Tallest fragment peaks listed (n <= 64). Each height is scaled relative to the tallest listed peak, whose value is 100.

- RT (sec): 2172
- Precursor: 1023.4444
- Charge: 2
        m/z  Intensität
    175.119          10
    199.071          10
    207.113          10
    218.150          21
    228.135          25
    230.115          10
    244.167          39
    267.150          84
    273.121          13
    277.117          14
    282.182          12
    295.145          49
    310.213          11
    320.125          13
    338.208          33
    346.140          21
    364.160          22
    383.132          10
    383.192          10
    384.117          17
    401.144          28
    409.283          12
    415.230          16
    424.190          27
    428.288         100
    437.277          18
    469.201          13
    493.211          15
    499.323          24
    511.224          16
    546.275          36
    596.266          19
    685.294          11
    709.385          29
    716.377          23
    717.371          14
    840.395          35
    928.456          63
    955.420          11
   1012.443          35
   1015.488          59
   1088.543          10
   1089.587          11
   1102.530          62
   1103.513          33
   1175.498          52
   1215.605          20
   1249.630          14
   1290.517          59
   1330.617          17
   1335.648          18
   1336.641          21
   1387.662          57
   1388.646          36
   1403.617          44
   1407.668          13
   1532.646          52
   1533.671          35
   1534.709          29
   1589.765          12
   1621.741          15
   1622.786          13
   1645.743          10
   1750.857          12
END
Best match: NGNDIEIDYGDMINC(+57.02)FR
Conf.: 0.99
PTMs: carbamidomethylation on C15 | Monoisotopic mass: 2044.8619 Da | Precursor error: +6.0 ppm | Share of listed intensity explained: 23% | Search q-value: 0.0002
Ion assignments: {"175.12": "y1 +R", "596.27": "y4 +NC(+57.02)F", "840.40": "y6 +MI", "955.42": "y7 +D", "1012.44": "y8 +G", "1175.50": "y9 +Y", "1290.52": "y10 +D", "1403.62": "y11 +I", "1532.65": "y12 +E", "1645.74": "y13 +I", "401.14": "b4", "383.13": "b4-18", "384.12": "b4-17"}

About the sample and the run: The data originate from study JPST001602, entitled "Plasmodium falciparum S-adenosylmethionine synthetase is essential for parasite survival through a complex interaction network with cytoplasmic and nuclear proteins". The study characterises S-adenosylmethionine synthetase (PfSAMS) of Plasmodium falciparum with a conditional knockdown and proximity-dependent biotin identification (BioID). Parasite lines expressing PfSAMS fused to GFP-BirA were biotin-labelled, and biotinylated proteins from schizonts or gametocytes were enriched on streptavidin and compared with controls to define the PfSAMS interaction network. Peptides were generated by digestion with trypsin. The peptide ions were fragmented by HCD.